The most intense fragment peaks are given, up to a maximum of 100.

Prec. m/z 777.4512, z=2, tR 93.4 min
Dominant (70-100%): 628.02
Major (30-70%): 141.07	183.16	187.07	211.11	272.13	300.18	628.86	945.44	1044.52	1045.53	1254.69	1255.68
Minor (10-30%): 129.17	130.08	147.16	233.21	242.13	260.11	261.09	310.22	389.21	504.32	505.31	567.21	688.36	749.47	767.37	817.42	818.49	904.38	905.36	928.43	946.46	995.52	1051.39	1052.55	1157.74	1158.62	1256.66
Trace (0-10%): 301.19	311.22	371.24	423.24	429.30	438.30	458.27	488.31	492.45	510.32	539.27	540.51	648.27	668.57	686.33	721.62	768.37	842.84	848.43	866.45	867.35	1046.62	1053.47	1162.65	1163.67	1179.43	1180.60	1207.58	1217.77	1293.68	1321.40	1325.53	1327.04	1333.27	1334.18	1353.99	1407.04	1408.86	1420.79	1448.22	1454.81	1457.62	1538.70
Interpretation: LWPLVQESLVEIK (0.99)
Molecular formula: C74H120N16O20
Monoisotopic mass: 1552.8865 Da
Taxon: Xenopus laevis
Interpreted peaks:
y1: 147.16
y2-H2O: 242.13
y2: 260.11
a2: 272.13
b2: 300.18
y3-H2O: 371.24
y3: 389.21
y4: 488.31
b4-H2O: 492.45
b4: 510.32
y11^2: 628.02
y6: 688.36
y7: 817.42
y7 isotope: 818.49
b7-H2O: 848.43
b7: 866.45
b7 isotope: 867.35
y8-NH3: 928.43
y8: 945.44
y8 isotope: 946.46
y9: 1044.52
y9 isotope: 1045.53
y10: 1157.74
y11: 1254.69
y11 isotope: 1255.68

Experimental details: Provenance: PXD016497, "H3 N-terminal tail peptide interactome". Species of origin: Xenopus laevis. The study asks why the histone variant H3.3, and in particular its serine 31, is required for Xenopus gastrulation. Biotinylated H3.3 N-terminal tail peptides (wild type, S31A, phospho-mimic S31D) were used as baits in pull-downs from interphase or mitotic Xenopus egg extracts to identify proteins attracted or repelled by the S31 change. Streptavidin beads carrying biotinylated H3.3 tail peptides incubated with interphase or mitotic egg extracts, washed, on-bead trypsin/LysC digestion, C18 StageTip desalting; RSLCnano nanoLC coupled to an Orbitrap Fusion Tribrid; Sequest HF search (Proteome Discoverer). Sample conditions: material: egg extract; extract: biotinylated H3.3 N-terminal tail peptide pull-down, streptavidin beads. Cleavage enzyme: trypsin. Fragmentation type: HCD. Fragment tolerance: 0.5 m/z.